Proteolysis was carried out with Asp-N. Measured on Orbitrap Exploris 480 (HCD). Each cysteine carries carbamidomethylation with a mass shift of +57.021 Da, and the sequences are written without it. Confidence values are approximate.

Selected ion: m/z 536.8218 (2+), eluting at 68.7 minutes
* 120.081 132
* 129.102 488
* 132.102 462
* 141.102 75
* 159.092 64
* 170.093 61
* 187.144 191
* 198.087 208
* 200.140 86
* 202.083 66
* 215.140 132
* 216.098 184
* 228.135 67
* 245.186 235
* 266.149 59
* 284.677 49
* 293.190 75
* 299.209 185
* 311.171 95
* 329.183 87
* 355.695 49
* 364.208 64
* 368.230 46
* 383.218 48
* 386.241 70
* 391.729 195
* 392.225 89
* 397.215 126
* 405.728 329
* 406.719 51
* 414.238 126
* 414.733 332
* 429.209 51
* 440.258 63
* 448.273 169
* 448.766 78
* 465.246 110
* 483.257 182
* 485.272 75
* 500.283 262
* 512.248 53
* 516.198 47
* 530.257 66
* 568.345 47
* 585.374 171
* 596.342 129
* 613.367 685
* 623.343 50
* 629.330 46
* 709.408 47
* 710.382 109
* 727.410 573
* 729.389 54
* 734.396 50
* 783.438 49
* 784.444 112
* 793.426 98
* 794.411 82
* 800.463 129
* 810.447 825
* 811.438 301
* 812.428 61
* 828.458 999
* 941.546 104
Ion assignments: 132.102 y1, 245.186 y2, 200.140 b2, 299.209 b3, 386.241 b4, 500.283 b5, 613.367 b6, 727.410 b7, 364.208 b7^2, 828.458 b8, 414.733 b8^2, 941.546 b9, 368.230 b4-H2O, 483.257 b5-NH3, 596.342 b6-NH3, 710.382 b7-NH3, 355.695 b7-NH3^2, 810.447 b8-H2O, 811.438 b8-NH3, 405.728 b8-H2O^2, 585.374 a6, 800.463 a8, 187.144 TL-CO internal, 198.087 NT-H2O internal, 202.083 SN internal, 215.140 TL internal, 216.098 NT internal, 228.135 NI internal, 311.171 INT-H2O internal, 329.183 INT internal, 414.238 VSNI internal, 429.209 SNIN internal
First choice: KAVSNINTLL
Reliability: 99%
Molecular formula: C47H85N13O15
Calculated mass: 1071.6288 Da
Error: +0.2 ppm
Intensity explained: 72%
Observed mass: 1071.629 Da
Stretches of unproven order: K1-A2